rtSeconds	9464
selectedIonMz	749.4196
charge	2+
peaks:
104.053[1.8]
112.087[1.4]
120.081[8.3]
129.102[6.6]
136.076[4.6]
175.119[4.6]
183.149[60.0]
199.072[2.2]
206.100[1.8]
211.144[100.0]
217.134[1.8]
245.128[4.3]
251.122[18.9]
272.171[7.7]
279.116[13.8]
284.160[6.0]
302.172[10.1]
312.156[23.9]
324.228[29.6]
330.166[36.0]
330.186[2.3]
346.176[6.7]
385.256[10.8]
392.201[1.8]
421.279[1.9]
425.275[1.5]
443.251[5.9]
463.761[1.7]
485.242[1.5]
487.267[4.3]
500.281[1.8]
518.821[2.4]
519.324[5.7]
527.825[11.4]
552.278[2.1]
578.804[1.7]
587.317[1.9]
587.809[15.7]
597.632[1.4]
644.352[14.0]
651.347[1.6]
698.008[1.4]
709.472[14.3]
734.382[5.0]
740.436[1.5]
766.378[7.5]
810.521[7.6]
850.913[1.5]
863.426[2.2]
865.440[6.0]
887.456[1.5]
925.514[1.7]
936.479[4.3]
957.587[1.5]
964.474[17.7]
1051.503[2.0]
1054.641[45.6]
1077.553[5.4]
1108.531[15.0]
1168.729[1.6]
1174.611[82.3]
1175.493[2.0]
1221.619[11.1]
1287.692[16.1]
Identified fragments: y1 = 175.12, y2 = 272.17, y3 = 385.26, y4 = 500.28, y5 = 587.32, y6 = 734.38, y7 = 863.43, y8 = 964.47, y9 = 1077.55, y10 = 1174.61, y10++ = 587.81, y11 = 1287.69, y11++ = 644.35, b2 = 211.14, b3 = 324.23, b4 = 421.28, y10-H2O++ = 578.80, a2 = 183.15, int LPIT = 425.28, R-NH3 immonium = 112.09, F immonium = 120.08
Rank 1: PILPITEFSDIPR - 99%
Molecular formula: C70H112N16O20; Theoretical neutral mass: 1496.8239 Da; Mass error: +0.5 ppm; Intensity explained: 56%; Cleavages seen: 11 of 12; Protein: Lamina-associated polypeptide 2, isoforms beta/gamma (TMPO, P42167); Protein positions: 307-319; Taxon: Homo sapiens

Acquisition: In terms of species, the sample is from Homo sapiens. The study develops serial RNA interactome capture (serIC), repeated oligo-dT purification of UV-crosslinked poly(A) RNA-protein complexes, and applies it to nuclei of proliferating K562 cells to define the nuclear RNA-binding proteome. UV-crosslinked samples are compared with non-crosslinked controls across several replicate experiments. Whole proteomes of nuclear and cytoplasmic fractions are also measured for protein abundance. Sample details: strain: K562; material: nuclear fraction; extract: total protein; method: nanoLC-MS/MS Q Exactive Plus, data-dependent. Peptide fragmentation: HCD.